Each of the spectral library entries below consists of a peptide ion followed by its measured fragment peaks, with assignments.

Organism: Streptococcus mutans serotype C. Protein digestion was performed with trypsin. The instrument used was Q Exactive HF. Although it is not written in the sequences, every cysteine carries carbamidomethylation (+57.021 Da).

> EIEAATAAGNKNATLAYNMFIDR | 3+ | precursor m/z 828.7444
{1029.479, 999} y8
{215.139, 840} a2
{958.446, 765} y7
{217.226, 482}
{175.119, 449} y1
{835.377, 414}
{795.381, 393} y6
{819.457, 390}
{520.313, 384}
{1428.682, 370} y12
{354.167, 357} b3-H2O
{1142.551, 356} y9
{1030.467, 307}
{1243.604, 291} y10
{1314.635, 284} y11
{681.336, 284} y5
{197.127, 274}
{918.522, 266}
{425.204, 256} b4-H2O
{534.227, 255}
{959.432, 254}
{225.123, 242} b2-H2O
{720.390, 147}
{550.296, 142} y4
{591.347, 139}
{1066.428, 132}
{722.290, 123}
{243.134, 115} b2
{597.284, 115} b6-H2O
{201.087, 112} int(EA)
{1038.469, 98}
{1031.483, 98}
{310.175, 95}
{315.113, 94}
{556.287, 87}
{797.368, 86}
{904.405, 84}
{1315.660, 80}
{418.635, 79}
{173.092, 77} int(AT)
ID confidence: near certain, 99%

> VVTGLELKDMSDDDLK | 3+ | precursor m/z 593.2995
{129.102, 999} y1-H2O
{171.149, 763} a2
{147.113, 437} y1
{260.197, 386} y2
{207.113, 329}
{938.375, 303} y8
{130.087, 285} y1-NH3
{929.474, 251}
{1066.475, 220} y9
{790.381, 200} y14^2
{199.144, 179} b2
{136.076, 171}
{355.068, 170}
{772.462, 163}
{775.456, 159}
{242.186, 146} y2-H2O
{283.144, 136}
{823.345, 126} y7
{591.325, 120}
{240.135, 116}
{217.035, 114}
{1179.545, 108} y10
{272.160, 108} int(TGL)
{739.857, 105} y13^2
{401.202, 97} int(TGLE)
{171.113, 93} int(GL)
{490.252, 90} y4
{1320.552, 90}
{157.097, 88}
{201.123, 87} int(VT)
{1040.508, 84}
{538.308, 82}
{920.359, 81} y8-H2O
{590.324, 80}
{243.134, 80} int(LE)
{690.392, 80}
{689.393, 50}
{173.129, 49} int(VT-CO)
{903.537, 49}
{692.309, 48} y6
ID confidence: near certain, 99%